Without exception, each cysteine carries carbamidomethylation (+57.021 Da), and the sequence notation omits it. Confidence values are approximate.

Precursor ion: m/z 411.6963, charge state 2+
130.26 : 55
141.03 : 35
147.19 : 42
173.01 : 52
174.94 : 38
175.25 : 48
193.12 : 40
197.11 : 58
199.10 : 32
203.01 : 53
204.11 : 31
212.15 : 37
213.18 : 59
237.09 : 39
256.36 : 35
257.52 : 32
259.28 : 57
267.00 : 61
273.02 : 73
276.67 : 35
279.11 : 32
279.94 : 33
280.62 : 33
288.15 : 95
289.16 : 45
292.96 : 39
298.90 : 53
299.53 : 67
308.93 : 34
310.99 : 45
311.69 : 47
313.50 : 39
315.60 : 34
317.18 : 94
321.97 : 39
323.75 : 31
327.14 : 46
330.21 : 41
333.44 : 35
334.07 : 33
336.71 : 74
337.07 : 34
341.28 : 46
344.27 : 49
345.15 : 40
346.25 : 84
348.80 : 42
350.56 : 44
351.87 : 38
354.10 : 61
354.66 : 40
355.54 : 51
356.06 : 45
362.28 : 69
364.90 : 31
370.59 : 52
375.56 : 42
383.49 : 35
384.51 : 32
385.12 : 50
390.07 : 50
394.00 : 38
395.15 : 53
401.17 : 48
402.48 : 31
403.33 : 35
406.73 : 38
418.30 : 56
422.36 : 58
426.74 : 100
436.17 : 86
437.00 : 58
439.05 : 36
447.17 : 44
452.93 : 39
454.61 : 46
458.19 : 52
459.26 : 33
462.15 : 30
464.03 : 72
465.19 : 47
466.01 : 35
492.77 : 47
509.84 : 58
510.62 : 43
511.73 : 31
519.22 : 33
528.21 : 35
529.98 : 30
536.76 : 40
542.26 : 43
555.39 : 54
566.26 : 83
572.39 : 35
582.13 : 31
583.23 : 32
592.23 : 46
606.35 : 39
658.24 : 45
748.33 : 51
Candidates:
  ESHQHGK (confidence 0.90)
PTMs: none
Formula: C33H51N13O12
Calculated monoisotopic mass: 821.3780 Da
Matched intensity: 4%
Species: Trichodesmium erythraeum
Precursor neutral mass: 821.378 Da
Annotated peaks:
y1: 147.19
y3: 341.28
b3: 354.10
y5: 606.35

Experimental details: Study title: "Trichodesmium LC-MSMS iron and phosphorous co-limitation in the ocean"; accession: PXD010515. Organism: Trichodesmium erythraeum IMS101. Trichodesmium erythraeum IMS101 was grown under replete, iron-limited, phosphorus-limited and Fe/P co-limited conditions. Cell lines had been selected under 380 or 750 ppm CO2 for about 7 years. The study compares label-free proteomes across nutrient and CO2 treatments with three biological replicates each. Cleavage enzyme: trypsin. MS instrument: Orbitrap Fusion. Fragment masses are of low resolution, good to about 0.5 m/z.